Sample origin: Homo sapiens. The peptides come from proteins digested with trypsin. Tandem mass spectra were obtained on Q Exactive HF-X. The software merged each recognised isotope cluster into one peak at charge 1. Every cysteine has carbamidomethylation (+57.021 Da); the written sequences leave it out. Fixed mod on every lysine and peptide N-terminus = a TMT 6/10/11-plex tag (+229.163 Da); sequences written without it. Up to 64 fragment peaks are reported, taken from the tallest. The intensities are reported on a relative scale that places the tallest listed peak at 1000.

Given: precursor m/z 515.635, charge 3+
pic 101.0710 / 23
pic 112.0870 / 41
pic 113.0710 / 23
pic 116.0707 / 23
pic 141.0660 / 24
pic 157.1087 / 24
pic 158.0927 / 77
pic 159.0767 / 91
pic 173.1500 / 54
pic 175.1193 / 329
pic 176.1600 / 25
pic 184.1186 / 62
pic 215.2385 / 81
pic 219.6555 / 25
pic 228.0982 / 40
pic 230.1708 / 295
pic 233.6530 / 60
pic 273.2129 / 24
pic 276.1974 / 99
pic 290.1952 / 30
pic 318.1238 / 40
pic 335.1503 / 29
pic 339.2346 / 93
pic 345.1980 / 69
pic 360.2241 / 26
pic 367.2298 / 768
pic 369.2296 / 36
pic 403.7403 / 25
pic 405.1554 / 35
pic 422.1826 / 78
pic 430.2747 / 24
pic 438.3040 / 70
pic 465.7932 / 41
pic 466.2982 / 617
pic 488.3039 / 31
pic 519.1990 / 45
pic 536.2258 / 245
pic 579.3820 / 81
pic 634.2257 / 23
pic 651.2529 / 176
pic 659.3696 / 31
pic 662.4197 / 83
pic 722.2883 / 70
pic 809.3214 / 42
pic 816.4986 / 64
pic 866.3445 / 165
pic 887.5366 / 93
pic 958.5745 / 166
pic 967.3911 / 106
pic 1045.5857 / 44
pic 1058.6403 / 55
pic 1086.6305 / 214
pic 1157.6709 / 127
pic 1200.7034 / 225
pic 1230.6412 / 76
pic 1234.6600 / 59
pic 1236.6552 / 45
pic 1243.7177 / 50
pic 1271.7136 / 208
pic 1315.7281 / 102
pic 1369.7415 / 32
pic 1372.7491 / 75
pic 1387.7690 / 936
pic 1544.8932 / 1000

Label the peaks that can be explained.
ion	m/z
y1	175.12
y10	1200.70
b1	345.20
b4	816.50
b5	887.54
b6	958.57
b7	1086.63
b8	1157.67
b9	1271.71
y1-H2O	157.11
y1-NH3	158.09
a7	1058.64
a9	1243.72
p	1544.89
imm. Q	101.07
imm. R-NH3	112.09
whole tag	230.17

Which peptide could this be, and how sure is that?
DGGKAAQANVR (99%)